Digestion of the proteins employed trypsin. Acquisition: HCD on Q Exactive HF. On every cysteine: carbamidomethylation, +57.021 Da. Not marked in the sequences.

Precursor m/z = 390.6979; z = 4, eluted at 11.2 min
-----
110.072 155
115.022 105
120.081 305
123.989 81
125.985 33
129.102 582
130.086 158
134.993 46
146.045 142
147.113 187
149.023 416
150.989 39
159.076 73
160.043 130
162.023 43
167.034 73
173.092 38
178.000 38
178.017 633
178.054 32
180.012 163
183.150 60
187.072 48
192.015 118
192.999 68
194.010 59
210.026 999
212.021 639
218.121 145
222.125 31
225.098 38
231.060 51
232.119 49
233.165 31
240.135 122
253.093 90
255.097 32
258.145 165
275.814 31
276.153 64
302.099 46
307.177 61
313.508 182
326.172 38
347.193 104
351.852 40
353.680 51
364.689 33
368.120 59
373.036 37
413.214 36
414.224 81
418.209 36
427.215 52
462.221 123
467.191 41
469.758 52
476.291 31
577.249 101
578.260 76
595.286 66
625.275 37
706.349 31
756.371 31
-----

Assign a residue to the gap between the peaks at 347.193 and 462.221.
The difference is 115.028, which corresponds to aspartate (D), residue mass 115.027.

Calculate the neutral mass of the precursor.
Taking the proton mass 1.00728 off the m/z and then multiplying by 4 gives 1558.762 Da.

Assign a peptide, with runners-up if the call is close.
KVDHDKFLDDAEK 0.99

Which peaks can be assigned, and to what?
110.072 is imm. H; 120.081 is imm. F; 129.102 is y1-18; 130.086 is y1-17; 147.113 is y1; 232.119 is b4-17^2; 258.145 is y2-18; 276.153 is y2; 302.099 is int DDA; 326.172 is b3-17; 347.193 is y3; 353.680 is b6-17^2; 368.120 is int DHD; 427.215 is b7-17^2; 462.221 is y4; 467.191 is int VDHD; 577.249 is y5; 578.260 is b5-17; 595.286 is b5; 706.349 is b6-17

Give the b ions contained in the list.
b5.